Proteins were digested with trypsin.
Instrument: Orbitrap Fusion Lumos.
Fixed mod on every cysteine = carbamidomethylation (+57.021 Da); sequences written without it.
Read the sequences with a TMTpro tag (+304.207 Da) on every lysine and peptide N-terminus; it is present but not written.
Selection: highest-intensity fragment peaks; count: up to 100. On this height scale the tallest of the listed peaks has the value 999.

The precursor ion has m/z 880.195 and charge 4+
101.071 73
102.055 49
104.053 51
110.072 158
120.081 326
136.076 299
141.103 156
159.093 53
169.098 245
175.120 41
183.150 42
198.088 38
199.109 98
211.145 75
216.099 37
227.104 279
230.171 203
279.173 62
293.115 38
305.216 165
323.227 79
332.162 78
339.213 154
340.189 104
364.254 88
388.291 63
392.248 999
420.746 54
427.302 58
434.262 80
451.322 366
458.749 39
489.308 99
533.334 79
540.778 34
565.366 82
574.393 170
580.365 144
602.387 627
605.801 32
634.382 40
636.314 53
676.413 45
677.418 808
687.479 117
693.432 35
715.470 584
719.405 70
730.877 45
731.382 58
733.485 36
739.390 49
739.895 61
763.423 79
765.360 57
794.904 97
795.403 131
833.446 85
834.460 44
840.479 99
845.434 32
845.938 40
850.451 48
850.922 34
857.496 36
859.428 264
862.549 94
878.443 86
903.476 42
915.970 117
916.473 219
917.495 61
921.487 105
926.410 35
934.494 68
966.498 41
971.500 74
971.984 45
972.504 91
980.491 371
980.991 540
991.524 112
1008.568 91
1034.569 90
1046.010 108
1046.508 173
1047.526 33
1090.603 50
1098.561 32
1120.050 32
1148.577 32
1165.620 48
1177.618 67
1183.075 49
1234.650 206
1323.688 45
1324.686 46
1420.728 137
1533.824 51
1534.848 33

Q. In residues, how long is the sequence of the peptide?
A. Peptide length = 26 residues.

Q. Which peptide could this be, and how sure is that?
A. {"ESLESALMGTHQELEMFGSQPAYPEK": "confident, 99%"}

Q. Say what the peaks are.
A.
451.322	y1
580.365	y2
677.418	y3
339.213	y3 2+
840.479	y4
420.746	y4 2+
1008.568	y6
1148.577	y17 2+
434.262	b1
634.382	b3
763.423	b4
850.451	b5
921.487	b6
1034.569	b7
1165.620	b8
1323.688	b10
730.877	b11 2+
794.904	b12 2+
859.428	b13 2+
915.970	b14 2+
980.491	b15 2+
1046.010	b16 2+
903.476	b6-H2O
850.922	b13-NH3 2+
971.984	b15-NH3 2+
1183.075	b19-NH3 2+
332.162	int PAY
101.071	imm(Q)
102.055	imm(E)
104.053	imm(M)
110.072	imm(H)
120.081	imm(F)
136.076	imm(Y)
305.216	whole tag
731.382	b11 2+ isotope
795.403	b12 2+ isotope
916.473	b14 2+ isotope
980.991	b15 2+ isotope
1046.508	b16 2+ isotope
1324.686	b10 isotope

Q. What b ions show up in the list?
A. b1, b3, b4, b5, b6, b7, b8, b10, b11, b12, b13, b14, b15 and b16.

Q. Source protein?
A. Pleckstrin homology domain-containing family A member 6 (Plekha6, Q7TQG1), residues 633 to 658.

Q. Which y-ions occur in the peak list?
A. y1, y2, y3, y4, y6 and y17.